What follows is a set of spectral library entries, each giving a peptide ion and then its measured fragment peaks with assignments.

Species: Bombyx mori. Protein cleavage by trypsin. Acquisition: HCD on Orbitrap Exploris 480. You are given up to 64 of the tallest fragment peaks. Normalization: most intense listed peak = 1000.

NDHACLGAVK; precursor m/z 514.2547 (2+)
mz 110.071 intens 1000 "imm. H"; mz 120.081 intens 152
mz 129.102 intens 772 "y1-H2O"; mz 130.086 intens 687 "y1-NH3"
mz 136.076 intens 580; mz 147.113 intens 960 "y1"
mz 156.077 intens 65; mz 158.093 intens 99
mz 166.061 intens 73; mz 175.088 intens 79
mz 175.120 intens 264; mz 184.073 intens 89
mz 193.108 intens 81; mz 202.083 intens 75 "a2"
mz 204.077 intens 76; mz 208.072 intens 85
mz 209.103 intens 79 "int(HA)"; mz 213.069 intens 73
mz 221.104 intens 537; mz 225.098 intens 304 "int(DH-CO)"
mz 232.141 intens 361; mz 246.181 intens 216 "y2"
mz 250.119 intens 74; mz 253.093 intens 84 "int(DH)"
mz 285.134 intens 132; mz 289.119 intens 65
mz 294.182 intens 273; mz 345.159 intens 68 "int(ACLG)"
mz 347.169 intens 103; mz 349.124 intens 160 "b3-H2O"
mz 363.200 intens 86; mz 367.136 intens 196 "b3"
mz 368.174 intens 230; mz 371.201 intens 93
mz 374.241 intens 75 "y4"; mz 395.185 intens 77
mz 399.718 intens 333 "y8 2+"; mz 416.199 intens 78
mz 438.170 intens 146 "b4"; mz 457.235 intens 81 "y9 2+"
mz 462.228 intens 144; mz 478.223 intens 103
mz 479.240 intens 65; mz 482.218 intens 65
mz 497.243 intens 71; mz 505.746 intens 123 "parent-NH3 2+"
mz 512.283 intens 66; mz 541.184 intens 94 "b5"
mz 549.262 intens 75; mz 553.257 intens 136
mz 567.254 intens 165; mz 590.334 intens 182 "y6"
mz 631.362 intens 118; mz 636.292 intens 78
mz 654.269 intens 77 "b6"; mz 661.373 intens 398 "y7"
mz 711.287 intens 261 "b7"; mz 750.346 intens 72
mz 754.332 intens 101 "a8"; mz 760.399 intens 190
mz 765.302 intens 77 "b8-NH3"; mz 782.325 intens 383 "b8"
mz 798.429 intens 98 "y8"; mz 864.385 intens 71
Confidence in the match: almost certain, 99%

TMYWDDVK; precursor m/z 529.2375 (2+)
mz 113.071 intens 38; mz 116.071 intens 194
mz 120.081 intens 499; mz 129.102 intens 177 "y1-H2O"
mz 130.066 intens 29; mz 130.086 intens 93 "y1-NH3"
mz 136.076 intens 351 "imm. Y"; mz 143.082 intens 135
mz 147.113 intens 234 "y1"; mz 157.097 intens 1000
mz 159.092 intens 110 "imm. W"; mz 161.092 intens 189
mz 162.093 intens 32; mz 171.077 intens 40
mz 175.119 intens 20; mz 185.093 intens 21
mz 186.125 intens 27; mz 187.089 intens 25
mz 189.087 intens 118; mz 191.082 intens 90
mz 205.101 intens 758 "a2"; mz 214.119 intens 34
mz 217.137 intens 44; mz 221.128 intens 62
mz 228.171 intens 25 "y2-H2O"; mz 231.113 intens 18
mz 233.096 intens 169 "b2"; mz 246.181 intens 268 "y2"
mz 248.161 intens 90; mz 262.119 intens 68
mz 267.116 intens 55; mz 267.150 intens 53
mz 295.145 intens 19; mz 302.111 intens 32
mz 318.146 intens 48; mz 322.155 intens 124
mz 327.203 intens 22; mz 330.130 intens 36 "int(DDV)"
mz 350.150 intens 143; mz 361.198 intens 93
mz 361.247 intens 45; mz 400.115 intens 67
mz 409.186 intens 69; mz 417.141 intens 134 "int(WDD)"
mz 460.314 intens 32; mz 465.177 intens 53 "int(YWD)"
mz 476.236 intens 174 "y4"; mz 480.260 intens 29
mz 488.216 intens 43; mz 493.194 intens 25
mz 508.257 intens 38; mz 516.209 intens 38 "int(WDDV)"
mz 574.358 intens 92; mz 580.205 intens 164 "int(YWDD)"
mz 619.361 intens 34; mz 651.277 intens 50
mz 662.317 intens 228 "y5"; mz 679.273 intens 25
mz 721.425 intens 177; mz 766.427 intens 20
mz 825.380 intens 343 "y6"; mz 868.493 intens 111
mz 929.495 intens 20; mz 956.419 intens 30 "y7"
Confidence in the match: almost certain, 99%